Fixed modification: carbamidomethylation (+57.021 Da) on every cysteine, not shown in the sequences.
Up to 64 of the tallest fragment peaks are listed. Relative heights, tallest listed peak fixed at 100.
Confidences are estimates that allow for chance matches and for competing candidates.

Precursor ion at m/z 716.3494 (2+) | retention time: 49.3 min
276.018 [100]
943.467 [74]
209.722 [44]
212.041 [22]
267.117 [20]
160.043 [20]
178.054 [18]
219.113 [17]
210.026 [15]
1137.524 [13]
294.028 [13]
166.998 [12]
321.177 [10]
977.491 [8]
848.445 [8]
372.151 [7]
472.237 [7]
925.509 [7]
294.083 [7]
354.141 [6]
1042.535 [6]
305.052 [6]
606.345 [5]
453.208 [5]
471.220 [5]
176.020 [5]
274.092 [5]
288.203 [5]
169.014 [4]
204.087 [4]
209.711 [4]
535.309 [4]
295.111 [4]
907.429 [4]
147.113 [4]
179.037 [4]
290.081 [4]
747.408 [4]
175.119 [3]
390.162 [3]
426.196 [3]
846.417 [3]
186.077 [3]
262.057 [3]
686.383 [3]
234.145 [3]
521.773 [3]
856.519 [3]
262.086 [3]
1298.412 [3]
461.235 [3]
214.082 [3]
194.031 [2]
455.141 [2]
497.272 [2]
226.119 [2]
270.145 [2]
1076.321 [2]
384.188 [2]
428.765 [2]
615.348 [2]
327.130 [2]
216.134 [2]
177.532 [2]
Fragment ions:
ion	m/z
y(1) +R	175.119
y(2) +L	288.203
y(5) +TPE	615.348
y(6) +A	686.383
y(7) +C	846.417
y(8) +P	943.467
y(8)^2	472.237
y(9) +V	1042.535
y(9)^2	521.773
b(5)	390.162
y(4)-17	497.272
b(3)-18	214.082
b(5)-18	372.151
b(6)-18	471.220
int. ATP	270.145
Interpretation: GSSSAVPCATPELR
Confidence: firm
Modifications: only the fixed ones
Chemical formula: C58H98N18O22S
Theoretical neutral mass: 1430.6824 Da
Error: +1.3 ppm
Explained intensity: 22%
Organism: Mus musculus
Observed mass: 1430.684 Da
Order taken from the database: G1-A5, T10-E12
Looks chimeric with: YMCENQATISSK (2+), giving y(1) 147.113, y(2) 234.145, b(2) 295.111, y(3) 321.177, b(3) 455.141, y(5) 535.309, y(6) 606.345, y(8) 848.445, y(9) 977.491, y(10) 1137.524

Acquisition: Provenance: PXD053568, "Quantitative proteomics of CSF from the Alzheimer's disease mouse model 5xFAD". The sample under study is from Mus musculus. Recorded for this sample: material: cerebrospinal fluid. Enzymatic digestion was performed using trypsin. Peptides were fragmented with HCD and the spectra were recorded on Q Exactive HF.